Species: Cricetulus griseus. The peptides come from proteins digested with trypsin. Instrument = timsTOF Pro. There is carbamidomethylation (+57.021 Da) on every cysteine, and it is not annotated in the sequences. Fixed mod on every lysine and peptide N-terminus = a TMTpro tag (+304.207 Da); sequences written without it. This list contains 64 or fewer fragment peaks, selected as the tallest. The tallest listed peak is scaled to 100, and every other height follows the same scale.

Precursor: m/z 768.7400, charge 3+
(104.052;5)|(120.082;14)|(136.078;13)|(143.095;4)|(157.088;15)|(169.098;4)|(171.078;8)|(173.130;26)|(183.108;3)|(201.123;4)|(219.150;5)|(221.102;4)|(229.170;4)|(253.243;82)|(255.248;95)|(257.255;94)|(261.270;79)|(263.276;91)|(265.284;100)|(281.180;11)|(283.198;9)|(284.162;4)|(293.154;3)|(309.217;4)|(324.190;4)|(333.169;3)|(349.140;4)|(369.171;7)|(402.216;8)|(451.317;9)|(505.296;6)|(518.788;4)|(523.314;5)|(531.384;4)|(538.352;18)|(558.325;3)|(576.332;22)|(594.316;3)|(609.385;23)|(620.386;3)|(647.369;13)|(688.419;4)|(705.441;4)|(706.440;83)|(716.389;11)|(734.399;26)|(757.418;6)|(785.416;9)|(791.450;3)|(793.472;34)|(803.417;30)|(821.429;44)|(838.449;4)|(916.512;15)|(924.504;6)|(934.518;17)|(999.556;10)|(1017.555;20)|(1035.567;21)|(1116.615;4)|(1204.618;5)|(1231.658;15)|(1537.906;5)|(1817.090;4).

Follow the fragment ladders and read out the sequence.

Precursor m/z = 768.7400, charge = 3+, neutral mass = 2303.198 Da.

y series, read from the C-terminus, beginning at water plus a proton (19.018):
y1 451.317: +432.299 = K(+304.21)
y2 538.352: +87.035 = S
y3 609.385: +71.033 = A
y4 706.440: +97.055 = P
y5 793.472: +87.032 = S
y6 924.504: +131.032 = M
Subtract the last y ion from the whole peptide (MH+): 1379.70 = an unread stretch

b-ion ladder, read starting at the N-terminus, from a single proton (1.007):
b2 505.296: +504.289 = a gap that fits A + E, after taking off the terminal +304.21 (order open)
b3 576.332: +71.036 = A
b4 647.369: +71.037 = A
b5 734.399: +87.030 = S
b6 821.429: +87.030 = S
b7 934.518: +113.089 = L/I
b8 1035.567: +101.049 = T

Between the cleavages of b 1035.567 and y 924.504, by the precursor mass: 345.14 = an unread stretch

The steps fix <504.289>AASSLT<345.14>MSPASK, where a mass stands for residues that they leave open. Read L as L or I.

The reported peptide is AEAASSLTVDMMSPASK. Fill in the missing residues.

504.289: [TMTpro]-AE, 504.287 by calculation
345.14: VDM, 345.136 by calculation
Calculated mass 2303.200 Da; observed 2303.198 Da.

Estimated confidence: 0.99
Ions assigned:
706.440: y4
821.429: b6
793.472: y5
803.417: b6-H2O
734.399: b5
609.385: y3
576.332: b3
1035.567: b8
1017.555: b8-H2O
538.352: y2
934.518: b7
1231.658: b10-H2O
916.512: b7-H2O
647.369: b4
716.389: b5-H2O
451.317: y1
924.504: y6
505.296: b2
104.052: immonium M
1116.615: b9-H2O
688.419: y4-H2O
558.325: b3-H2O